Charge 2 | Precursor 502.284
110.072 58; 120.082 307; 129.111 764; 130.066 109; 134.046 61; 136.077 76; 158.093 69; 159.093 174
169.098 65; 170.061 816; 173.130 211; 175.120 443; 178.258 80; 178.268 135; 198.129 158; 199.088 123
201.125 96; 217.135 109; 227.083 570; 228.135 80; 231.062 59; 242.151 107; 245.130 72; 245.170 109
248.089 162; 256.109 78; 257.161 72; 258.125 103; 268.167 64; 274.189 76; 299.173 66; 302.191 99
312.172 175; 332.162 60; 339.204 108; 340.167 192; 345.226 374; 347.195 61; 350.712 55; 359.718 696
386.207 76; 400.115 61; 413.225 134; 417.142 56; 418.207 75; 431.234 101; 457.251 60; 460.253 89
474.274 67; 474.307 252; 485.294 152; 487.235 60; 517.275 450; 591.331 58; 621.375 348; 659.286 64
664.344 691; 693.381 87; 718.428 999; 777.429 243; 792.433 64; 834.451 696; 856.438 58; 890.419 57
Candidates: {"GDLPFSLVR": 0.99}
PTMs: none | Calculated monoisotopic mass: 1002.5498 Da | Intensity explained: 27% | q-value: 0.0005 | Source protein: Oxidoreductase protein (RHE_CH01730, Q2K9G1) | Protein positions: 377-385 | Taxon: Rhizobium etli
Labelled peaks: 120.082: Imm-F | 158.093: y1-NH3 | 175.120: y1 | 257.161: y2-NH3 | 274.189: y2 | 332.162: internal-PFS | 350.712: y6-H2O(2+) | 359.718: y6(2+) | 474.307: y4 | 621.375: y5 | 718.428: y6

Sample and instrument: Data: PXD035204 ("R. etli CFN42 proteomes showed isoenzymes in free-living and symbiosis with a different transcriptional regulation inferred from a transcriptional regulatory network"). Sampled organism(s): Rhizobium etli CFN 42. Cells lysed in urea/CHAPS, reduced, alkylated with IAA, ethanol-precipitated, lysines chemically acetylated, trypsin-digested, SDC removed; nano-LC-MS/MS on Orbitrap, MaxQuant label-free identification. Proteins were subjected to digestion with trypsin. Instrument: LTQ; fragmentation: HCD.